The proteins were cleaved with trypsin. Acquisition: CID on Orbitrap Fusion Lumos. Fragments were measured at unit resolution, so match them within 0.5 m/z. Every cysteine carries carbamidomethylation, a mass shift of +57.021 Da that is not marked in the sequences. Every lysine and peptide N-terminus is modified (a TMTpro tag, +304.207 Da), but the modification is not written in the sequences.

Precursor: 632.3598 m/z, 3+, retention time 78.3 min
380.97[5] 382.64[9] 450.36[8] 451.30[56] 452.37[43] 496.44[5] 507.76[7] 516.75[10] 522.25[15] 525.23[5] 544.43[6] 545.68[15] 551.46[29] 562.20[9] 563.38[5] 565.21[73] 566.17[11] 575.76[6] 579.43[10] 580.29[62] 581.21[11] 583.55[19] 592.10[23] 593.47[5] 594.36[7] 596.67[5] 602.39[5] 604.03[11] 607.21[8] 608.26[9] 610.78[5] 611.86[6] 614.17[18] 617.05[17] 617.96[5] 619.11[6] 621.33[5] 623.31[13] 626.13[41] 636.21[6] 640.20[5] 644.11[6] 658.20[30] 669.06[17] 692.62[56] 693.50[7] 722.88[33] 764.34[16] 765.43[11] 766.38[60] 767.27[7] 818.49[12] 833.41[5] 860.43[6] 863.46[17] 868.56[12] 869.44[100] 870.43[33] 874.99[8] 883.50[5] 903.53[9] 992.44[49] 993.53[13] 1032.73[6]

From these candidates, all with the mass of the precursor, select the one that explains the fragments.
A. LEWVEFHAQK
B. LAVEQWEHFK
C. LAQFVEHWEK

The answer is C. How many b and y ions match? 4 for A, 2 for B and 16 for C.

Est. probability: 99%
Matched peaks: b7++ (565.21), y2 (580.29), y3 (766.38), y1 (451.30), b6 (992.44), b9++ (722.88), b8++ (658.20), b5 (863.46), b4 (764.34), b6 M+1 (993.53), y2 M+1 (581.21), y5++ (516.75), y2-H2O (562.20), y4 (903.53), y3 M+1 (767.27)